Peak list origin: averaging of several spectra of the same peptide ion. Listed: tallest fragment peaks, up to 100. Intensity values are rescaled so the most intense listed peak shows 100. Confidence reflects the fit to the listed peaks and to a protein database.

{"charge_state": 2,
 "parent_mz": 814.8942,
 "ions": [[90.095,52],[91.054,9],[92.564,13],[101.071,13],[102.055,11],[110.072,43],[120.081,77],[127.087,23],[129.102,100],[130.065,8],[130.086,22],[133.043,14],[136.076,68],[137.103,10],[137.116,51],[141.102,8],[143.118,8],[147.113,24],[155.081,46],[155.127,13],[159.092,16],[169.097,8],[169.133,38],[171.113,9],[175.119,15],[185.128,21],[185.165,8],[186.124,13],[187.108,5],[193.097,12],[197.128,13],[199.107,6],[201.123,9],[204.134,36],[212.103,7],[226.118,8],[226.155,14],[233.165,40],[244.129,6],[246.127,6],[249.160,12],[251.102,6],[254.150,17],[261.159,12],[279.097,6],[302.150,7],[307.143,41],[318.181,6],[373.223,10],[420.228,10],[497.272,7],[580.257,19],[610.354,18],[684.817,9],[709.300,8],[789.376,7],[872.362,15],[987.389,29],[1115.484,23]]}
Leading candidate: IFGPVKDYEC[+57.0215]LCGK
Confidence in the match: 0.99
Elemental formula: C73H113N17O21S2
Monoisotopic mass: 1627.7738 Da
Bond coverage: 11 of 13
Species: Escherichia coli
Ion assignments: 147.113 (y1), 204.134 (y2), 307.143 (y3), 420.228 (y4), 580.257 (y5), 709.300 (y6), 872.362 (y7), 987.389 (y8), 1115.484 (y9), 684.817 (y12²⁺), 261.159 (b2), 318.181 (b3), 129.102 (y1-H2O), 130.086 (y1-NH3), 186.124 (y2-H2O), 187.108 (y2-NH3), 233.165 (a2), 254.150 (internal GPV), 302.150 (internal FGP), 102.055 (immonium E), 120.081 (immonium F), 133.043 (immonium C(cam)), 136.076 (immonium Y)

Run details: The sample was sourced from Escherichia coli. Fragmentation used: HCD.